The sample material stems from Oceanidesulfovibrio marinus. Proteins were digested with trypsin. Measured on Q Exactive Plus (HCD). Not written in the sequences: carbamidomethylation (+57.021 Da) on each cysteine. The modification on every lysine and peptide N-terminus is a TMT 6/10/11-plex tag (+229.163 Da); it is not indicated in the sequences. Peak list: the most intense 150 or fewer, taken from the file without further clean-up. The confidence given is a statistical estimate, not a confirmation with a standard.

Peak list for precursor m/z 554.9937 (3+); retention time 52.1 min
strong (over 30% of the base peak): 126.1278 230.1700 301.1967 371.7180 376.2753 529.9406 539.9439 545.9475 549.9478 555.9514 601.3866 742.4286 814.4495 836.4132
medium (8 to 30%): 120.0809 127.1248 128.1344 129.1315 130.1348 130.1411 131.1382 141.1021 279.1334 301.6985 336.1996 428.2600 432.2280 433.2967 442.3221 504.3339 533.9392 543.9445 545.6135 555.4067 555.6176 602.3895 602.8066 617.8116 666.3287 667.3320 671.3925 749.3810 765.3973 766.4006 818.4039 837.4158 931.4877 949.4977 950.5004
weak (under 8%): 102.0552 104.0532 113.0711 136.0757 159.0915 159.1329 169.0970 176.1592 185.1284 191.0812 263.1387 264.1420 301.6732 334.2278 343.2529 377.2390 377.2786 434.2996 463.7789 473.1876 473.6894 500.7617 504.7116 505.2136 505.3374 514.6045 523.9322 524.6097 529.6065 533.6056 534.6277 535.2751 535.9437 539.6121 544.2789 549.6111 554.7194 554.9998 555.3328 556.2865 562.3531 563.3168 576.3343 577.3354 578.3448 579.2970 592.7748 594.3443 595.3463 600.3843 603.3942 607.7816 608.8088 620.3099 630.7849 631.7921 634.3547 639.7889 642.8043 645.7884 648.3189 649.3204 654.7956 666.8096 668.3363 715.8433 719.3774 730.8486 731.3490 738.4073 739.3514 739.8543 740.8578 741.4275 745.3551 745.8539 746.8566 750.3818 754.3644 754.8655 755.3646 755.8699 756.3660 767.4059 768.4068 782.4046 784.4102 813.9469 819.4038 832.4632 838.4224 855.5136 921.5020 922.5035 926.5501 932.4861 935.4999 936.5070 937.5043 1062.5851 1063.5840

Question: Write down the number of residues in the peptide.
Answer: 11 amino acid residues.

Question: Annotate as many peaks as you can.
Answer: immonium F at 120.08; reporter ion at 126.13; reporter ion at 127.12; reporter ion at 128.13; reporter ion at 129.13; reporter ion at 130.13; reporter ion at 130.14; reporter ion at 131.14; immonium W at 159.09; cleaved tag at 230.17; y(4) 2+ at 301.20; y(4) 2+ M+1 at 301.70; y(1) at 376.28; b(1) at 377.24; y(1) M+1 at 377.28; y(2) at 433.30; y(2) M+1 at 434.30; y(3) at 504.33; y(3) M+1 at 505.34; b(2) at 563.32; y(4) at 601.39; y(4) M+1 at 602.39; y(4) M+2 at 603.39; b(3) at 634.35; b(4) at 749.38; b(4) M+1 at 750.38; b(5)-H2O at 818.40; b(5)-H2O M+1 at 819.40; b(5) at 836.41; b(5) M+1 at 837.42; b(5) M+2 at 838.42; a(6) at 921.50; a(6) M+1 at 922.50; b(6)-H2O at 931.49; b(6)-H2O M+1 at 932.49; b(6) at 949.50; b(6) M+1 at 950.50; b(7) at 1062.59; b(7) M+1 at 1063.58

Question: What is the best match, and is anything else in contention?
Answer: {"FWADSIIPAGK": "almost certain"}

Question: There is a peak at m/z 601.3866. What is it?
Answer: At m/z 601.3866 the ion is y(4), which denotes the last 4 residues (PAGK), charge 1+.

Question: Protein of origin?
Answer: C4-dicarboxylate ABC transporter substrate-binding protein (DQK91_04470, A0A6P1ZK02), residues 266 to 276.